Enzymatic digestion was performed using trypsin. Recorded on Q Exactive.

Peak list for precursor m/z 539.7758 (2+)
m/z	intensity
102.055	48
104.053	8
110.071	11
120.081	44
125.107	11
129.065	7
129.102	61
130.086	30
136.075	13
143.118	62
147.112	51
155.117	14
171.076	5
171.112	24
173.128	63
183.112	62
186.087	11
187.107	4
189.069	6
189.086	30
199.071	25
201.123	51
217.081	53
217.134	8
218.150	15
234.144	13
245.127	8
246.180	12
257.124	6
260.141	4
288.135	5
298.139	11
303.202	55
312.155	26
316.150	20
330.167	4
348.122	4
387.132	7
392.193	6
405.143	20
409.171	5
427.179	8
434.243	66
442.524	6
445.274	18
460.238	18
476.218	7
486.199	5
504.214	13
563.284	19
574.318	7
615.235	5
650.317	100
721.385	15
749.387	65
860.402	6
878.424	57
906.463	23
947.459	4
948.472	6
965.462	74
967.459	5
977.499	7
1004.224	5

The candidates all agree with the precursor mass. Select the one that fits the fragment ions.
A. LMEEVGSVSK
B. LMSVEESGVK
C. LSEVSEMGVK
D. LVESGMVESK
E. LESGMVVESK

Pick C, LSEVSEMGVK.

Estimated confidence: 0.99
Marked peaks: 102.055: Imm-E, 104.053: Imm-M, 129.102: y1-H2O+, 130.086: y1-NH3+, 147.112: y1+, 173.128: a2+, 183.112: b2-H2O+, 187.107: int. VS, 189.069: int. MG, 189.086: int. SE-CO, 199.071: int. SE-H2O, 201.123: b2+, 217.081: int. SE, 246.180: y2+, 288.135: int. MGV, 298.139: int. SEV-H2O, 303.202: y3+, 312.155: b3-H2O+, 316.150: int. SEV, 330.167: b3+, 348.122: int. SEM, 405.143: int. SEMG, 434.243: y4+, 563.284: y5+, 650.317: y6+, 749.387: y7+, 878.424: y8+, 947.459: y9-H2O+, 965.462: y9+
Further peaks fit a co-eluting peptide: VAGGAFEGGIAK (2+, m/z 538.79): 171.112: b2+, 218.150: y2+, 445.274: y5+, 574.318: y6+, 721.385: y7+, 906.463: y10+, 977.499: y11+